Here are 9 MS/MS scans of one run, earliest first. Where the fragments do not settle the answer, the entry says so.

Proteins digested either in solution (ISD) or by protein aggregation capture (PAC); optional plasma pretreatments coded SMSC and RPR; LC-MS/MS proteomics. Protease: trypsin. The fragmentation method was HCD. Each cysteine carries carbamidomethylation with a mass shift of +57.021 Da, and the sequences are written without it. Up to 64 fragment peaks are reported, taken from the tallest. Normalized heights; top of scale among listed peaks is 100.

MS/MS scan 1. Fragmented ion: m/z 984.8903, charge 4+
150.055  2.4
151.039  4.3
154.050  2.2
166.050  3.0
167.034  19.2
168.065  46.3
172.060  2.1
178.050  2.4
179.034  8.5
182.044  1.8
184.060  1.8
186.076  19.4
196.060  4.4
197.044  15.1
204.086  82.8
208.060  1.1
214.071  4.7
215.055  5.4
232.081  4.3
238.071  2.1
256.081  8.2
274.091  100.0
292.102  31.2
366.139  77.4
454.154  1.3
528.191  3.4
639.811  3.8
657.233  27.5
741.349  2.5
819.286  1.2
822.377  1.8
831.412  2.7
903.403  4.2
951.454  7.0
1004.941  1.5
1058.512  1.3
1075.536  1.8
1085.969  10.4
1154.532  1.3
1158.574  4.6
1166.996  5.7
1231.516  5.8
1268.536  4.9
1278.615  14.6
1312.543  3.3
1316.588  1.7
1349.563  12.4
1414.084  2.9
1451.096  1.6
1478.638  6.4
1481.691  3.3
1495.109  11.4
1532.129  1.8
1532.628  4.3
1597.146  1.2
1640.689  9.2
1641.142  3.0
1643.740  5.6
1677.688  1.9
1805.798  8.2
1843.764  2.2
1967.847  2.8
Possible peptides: unassigned
Neutral mass: 3935.532 Da

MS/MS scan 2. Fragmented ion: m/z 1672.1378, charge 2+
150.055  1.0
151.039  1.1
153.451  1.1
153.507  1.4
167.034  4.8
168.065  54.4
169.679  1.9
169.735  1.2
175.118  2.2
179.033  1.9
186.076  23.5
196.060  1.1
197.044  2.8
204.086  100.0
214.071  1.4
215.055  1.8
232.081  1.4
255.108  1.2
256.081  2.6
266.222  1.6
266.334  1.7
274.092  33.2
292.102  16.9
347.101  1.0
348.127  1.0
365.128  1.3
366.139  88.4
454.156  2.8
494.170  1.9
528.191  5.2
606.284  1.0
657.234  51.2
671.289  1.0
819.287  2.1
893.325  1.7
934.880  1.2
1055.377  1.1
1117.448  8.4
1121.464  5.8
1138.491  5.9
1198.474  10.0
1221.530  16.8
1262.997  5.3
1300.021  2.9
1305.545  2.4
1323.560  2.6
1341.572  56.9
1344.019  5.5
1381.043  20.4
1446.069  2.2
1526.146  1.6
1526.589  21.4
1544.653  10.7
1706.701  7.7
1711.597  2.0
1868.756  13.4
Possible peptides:
- FGCEIENN[+2204.7724]R, probability 90%
Calculated mass: 3342.2598 Da | Bonds covered: 3 of 8 | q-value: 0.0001 | Neutral mass: 3342.261 Da
Explained peaks: y1 at 175.118, b3 at 365.128, b4 at 494.170, oxonium HexNAc-2H2O at 168.065, oxonium HexNAc-H2O at 186.076, oxonium HexNAc at 204.086, oxonium NeuAc-H2O at 274.092, oxonium NeuAc at 292.102, oxonium HexHexNAc at 366.139, oxonium Hex2HexNAc at 528.191, oxonium HexHexNAcNeuAc at 657.234, Y1++ at 671.289, Y4++ at 934.880, Y0 at 1138.491, Y1 at 1341.572, Y2 at 1544.653, Y3 at 1706.701, Y4 at 1868.756, GCE internal at 347.101

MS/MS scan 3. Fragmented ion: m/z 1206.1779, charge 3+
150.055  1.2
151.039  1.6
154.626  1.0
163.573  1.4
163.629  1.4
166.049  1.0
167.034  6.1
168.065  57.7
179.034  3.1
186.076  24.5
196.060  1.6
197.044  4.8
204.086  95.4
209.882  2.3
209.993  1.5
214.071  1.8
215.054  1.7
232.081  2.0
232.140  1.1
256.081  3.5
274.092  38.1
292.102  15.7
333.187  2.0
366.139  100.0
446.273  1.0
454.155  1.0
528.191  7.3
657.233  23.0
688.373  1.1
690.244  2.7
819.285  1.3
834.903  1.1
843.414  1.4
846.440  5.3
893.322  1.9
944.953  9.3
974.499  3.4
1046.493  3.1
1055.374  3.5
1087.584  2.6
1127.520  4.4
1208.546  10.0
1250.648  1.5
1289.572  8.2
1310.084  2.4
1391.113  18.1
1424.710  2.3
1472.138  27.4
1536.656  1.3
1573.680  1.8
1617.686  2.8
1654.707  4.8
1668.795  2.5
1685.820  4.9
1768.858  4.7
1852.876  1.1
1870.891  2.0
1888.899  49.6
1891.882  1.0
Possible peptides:
- FNSSYLQGTNQITGR carrying about 1931 Da of N-glycan of unsettled composition, probability 90%
Neutral mass: 3615.512 Da
Explained peaks: y2 at 232.140, y3 at 333.187, y4 at 446.273, y6 at 688.373, y8 at 846.440, y9 at 974.499, y10 at 1087.584, y11 at 1250.648, y13 at 1424.710, oxonium HexNAc-2H2O at 168.065, oxonium HexNAc-H2O at 186.076, oxonium HexNAc at 204.086, oxonium HexHexNAc at 366.139, oxonium Hex2HexNAc at 528.191, Y0++ at 843.414, Y1++ at 944.953, Y2++ at 1046.493, Y3++ at 1127.520, Y4++ at 1208.546, Y5++ at 1289.572, Y0 at 1685.820, Y1 at 1888.899

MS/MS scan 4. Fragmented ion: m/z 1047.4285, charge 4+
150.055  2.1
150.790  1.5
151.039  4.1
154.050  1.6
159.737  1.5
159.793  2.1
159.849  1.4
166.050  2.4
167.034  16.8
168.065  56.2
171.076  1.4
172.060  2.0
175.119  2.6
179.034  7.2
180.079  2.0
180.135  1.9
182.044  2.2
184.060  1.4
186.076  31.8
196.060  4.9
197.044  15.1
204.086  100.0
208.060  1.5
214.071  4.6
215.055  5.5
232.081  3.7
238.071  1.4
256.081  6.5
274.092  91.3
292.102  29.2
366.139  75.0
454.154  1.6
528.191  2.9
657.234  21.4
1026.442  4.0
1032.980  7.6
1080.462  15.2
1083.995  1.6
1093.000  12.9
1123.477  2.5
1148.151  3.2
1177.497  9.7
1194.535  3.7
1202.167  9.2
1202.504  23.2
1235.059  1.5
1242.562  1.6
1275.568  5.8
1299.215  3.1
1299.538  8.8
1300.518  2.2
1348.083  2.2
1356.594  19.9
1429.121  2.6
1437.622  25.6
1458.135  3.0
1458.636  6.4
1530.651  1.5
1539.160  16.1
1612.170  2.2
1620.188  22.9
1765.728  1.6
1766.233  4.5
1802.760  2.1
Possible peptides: no reliable match
Neutral mass: 4185.685 Da

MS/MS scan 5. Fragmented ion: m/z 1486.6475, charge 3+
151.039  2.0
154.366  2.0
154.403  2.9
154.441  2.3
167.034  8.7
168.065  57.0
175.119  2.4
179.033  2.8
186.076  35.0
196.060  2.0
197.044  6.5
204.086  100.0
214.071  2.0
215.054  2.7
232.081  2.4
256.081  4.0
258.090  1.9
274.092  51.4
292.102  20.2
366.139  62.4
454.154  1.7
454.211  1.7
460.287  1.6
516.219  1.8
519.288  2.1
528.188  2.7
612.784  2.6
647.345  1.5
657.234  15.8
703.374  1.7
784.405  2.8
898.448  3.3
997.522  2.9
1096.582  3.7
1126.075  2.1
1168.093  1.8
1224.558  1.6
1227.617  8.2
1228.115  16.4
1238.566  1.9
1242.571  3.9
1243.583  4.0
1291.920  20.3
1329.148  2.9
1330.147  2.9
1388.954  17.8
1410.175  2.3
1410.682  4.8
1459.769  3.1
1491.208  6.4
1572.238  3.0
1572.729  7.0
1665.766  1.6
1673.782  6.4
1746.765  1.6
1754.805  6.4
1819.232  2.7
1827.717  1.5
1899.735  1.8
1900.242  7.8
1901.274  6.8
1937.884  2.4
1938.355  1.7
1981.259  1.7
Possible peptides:
- KEGYSN[+2204.7724]ISYIVVNHQGISSR isolated at M+2, probability 90%
Calculated mass: 4454.9117 Da | Bonds covered: 8 of 19 | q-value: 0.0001 | Neutral mass: 4456.921 Da (M+2 peak)
Explained peaks: y1 at 175.119, y5 at 519.288, y6 at 647.345, y7 at 784.405, y8 at 898.448, y9 at 997.522, y10 at 1096.582, y13 at 1459.769, oxonium HexNAc-2H2O at 168.065, oxonium HexNAc-H2O at 186.076, oxonium HexNAc at 204.086, oxonium NeuAc-H2O at 274.092, oxonium NeuAc at 292.102, oxonium HexHexNAc at 366.139, oxonium Hex2HexNAc at 528.188, oxonium HexHexNAcNeuAc at 657.234, Y0++ at 1126.075, Y1++ at 1227.617, Y2++ at 1329.148, Y3++ at 1410.175, Y4++ at 1491.208, Y5++ at 1572.238, Y1++ M+1 at 1228.115, Y3++ M+1 at 1410.682, Y5++ M+1 at 1572.729

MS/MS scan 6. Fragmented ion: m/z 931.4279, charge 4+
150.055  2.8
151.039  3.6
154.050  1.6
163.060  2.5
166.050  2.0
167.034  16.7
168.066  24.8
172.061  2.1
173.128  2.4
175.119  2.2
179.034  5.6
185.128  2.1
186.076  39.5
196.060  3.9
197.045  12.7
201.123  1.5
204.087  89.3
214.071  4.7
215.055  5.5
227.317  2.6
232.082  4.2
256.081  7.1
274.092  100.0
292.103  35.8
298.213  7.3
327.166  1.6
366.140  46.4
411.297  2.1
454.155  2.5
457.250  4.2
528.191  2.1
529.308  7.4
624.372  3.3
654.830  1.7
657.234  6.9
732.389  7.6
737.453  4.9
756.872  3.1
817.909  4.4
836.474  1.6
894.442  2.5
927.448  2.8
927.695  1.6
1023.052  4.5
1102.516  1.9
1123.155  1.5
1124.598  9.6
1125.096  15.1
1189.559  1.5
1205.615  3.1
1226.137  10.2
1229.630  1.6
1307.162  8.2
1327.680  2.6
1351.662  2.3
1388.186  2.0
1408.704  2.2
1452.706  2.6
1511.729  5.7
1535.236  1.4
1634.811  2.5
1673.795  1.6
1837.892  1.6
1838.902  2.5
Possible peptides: no peptide assigned
Neutral mass: 3721.682 Da

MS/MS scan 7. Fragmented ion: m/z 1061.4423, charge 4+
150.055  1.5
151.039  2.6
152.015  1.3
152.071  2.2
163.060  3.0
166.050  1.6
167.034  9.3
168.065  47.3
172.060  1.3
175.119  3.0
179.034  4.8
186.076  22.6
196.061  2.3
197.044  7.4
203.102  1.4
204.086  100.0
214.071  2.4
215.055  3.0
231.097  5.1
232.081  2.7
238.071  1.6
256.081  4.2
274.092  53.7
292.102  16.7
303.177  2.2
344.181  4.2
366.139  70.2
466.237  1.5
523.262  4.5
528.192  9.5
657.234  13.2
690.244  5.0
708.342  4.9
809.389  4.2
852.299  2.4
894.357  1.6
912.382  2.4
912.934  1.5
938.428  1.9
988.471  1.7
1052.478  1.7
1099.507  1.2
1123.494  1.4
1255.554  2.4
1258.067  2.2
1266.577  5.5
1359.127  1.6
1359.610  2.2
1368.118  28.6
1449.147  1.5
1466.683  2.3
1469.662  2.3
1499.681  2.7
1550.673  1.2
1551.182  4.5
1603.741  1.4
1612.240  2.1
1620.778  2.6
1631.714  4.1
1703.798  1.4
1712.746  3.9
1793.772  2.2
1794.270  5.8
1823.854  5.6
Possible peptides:
- TELFSSSCPGGIMLN[+1710.5977]ETGQGYQR, probability 90%
Calculated mass: 4241.7397 Da | Bonds covered: 11 of 22 | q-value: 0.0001 | Neutral mass: 4241.740 Da
Explained peaks: y1 at 175.119, y2 at 303.177, y3 at 466.237, y4 at 523.262, y6 at 708.342, y7 at 809.389, y8 at 938.428, y9 at 1052.478, y15 at 1620.778, b2 at 231.097, b3 at 344.181, b8 at 912.382, y15-NH3 at 1603.741, b8-H2O at 894.357, a2 at 203.102, oxonium HexNAc-2H2O at 168.065, oxonium HexNAc-H2O at 186.076, oxonium HexNAc at 204.086, oxonium NeuAc-H2O at 274.092, oxonium NeuAc at 292.102, oxonium HexHexNAc at 366.139, oxonium Hex2HexNAc at 528.192, oxonium HexHexNAcNeuAc at 657.234, Y0++ at 1266.577, Y1++ at 1368.118, Y2++ at 1469.662, Y3++ at 1550.673, Y4++ at 1631.714, Y5++ at 1712.746

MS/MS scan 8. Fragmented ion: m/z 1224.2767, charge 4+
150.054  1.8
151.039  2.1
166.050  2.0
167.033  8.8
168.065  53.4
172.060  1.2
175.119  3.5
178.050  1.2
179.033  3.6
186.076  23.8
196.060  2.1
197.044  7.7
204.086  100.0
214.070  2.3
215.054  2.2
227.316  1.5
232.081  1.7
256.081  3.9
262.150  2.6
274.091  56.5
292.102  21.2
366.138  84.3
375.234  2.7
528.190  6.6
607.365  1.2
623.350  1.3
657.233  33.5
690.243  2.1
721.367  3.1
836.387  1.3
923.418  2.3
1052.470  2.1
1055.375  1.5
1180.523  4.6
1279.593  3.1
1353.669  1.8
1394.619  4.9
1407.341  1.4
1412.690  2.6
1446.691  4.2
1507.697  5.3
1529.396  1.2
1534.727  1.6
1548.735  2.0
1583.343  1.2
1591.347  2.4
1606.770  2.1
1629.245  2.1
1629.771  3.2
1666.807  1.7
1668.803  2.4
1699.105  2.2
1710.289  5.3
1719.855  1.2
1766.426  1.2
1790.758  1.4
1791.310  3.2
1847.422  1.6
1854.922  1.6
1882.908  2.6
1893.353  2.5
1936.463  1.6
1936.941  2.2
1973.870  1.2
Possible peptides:
- VEN[+2204.7724]TTVYYLVLDVQESDCSVLSR, probability 90%
Calculated mass: 4893.0677 Da | Bonds covered: 14 of 22 | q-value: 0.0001 | Neutral mass: 4893.078 Da
Explained peaks: y1 at 175.119, y2 at 262.150, y3 at 375.234, y6 at 721.367, y7 at 836.387, y8 at 923.418, y9 at 1052.470, y10 at 1180.523, y11 at 1279.593, y12 at 1394.619, y13 at 1507.697, y14 at 1606.770, y15 at 1719.855, y16 at 1882.908, oxonium HexNAc-2H2O at 168.065, oxonium HexNAc-H2O at 186.076, oxonium HexNAc at 204.086, oxonium NeuAc-H2O at 274.091, oxonium NeuAc at 292.102, oxonium HexHexNAc at 366.138, oxonium Hex2HexNAc at 528.190, oxonium HexHexNAcNeuAc at 657.233, Y1++ at 1446.691, Y3++ at 1629.245, Y4++ at 1710.289, Y5++ at 1791.310

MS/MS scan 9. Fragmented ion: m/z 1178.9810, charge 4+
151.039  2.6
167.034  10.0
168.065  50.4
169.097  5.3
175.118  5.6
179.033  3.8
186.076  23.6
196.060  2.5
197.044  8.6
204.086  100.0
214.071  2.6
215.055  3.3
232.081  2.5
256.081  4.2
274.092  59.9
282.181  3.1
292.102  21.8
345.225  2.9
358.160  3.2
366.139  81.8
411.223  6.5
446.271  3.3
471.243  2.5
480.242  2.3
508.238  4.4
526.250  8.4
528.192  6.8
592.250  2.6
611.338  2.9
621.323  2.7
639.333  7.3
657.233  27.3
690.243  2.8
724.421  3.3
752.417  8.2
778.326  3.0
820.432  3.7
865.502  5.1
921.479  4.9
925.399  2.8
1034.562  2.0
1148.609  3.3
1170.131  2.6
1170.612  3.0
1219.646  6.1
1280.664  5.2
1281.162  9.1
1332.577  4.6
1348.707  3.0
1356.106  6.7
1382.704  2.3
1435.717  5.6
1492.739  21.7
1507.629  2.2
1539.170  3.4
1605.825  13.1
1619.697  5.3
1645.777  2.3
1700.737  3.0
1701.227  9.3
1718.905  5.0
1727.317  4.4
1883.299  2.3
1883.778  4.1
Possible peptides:
- QLEEFLN[+2204.7724]QSSPFYFWMNGDR, probability 90%
Calculated mass: 4711.8940 Da | Bonds covered: 5 of 19 | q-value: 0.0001 | Neutral mass: 4711.895 Da
Explained peaks: y1 at 175.118, y5 at 592.250, y6 at 778.326, y7 at 925.399, y10 at 1332.577, oxonium HexNAc-2H2O at 168.065, oxonium HexNAc-H2O at 186.076, oxonium HexNAc at 204.086, oxonium NeuAc-H2O at 274.092, oxonium NeuAc at 292.102, oxonium HexHexNAc at 366.139, oxonium Hex2HexNAc at 528.192, oxonium HexHexNAcNeuAc at 657.233, Y1++ at 1356.106, Y4++ at 1619.697, Y5++ at 1700.737, Y5++ M+1 at 1701.227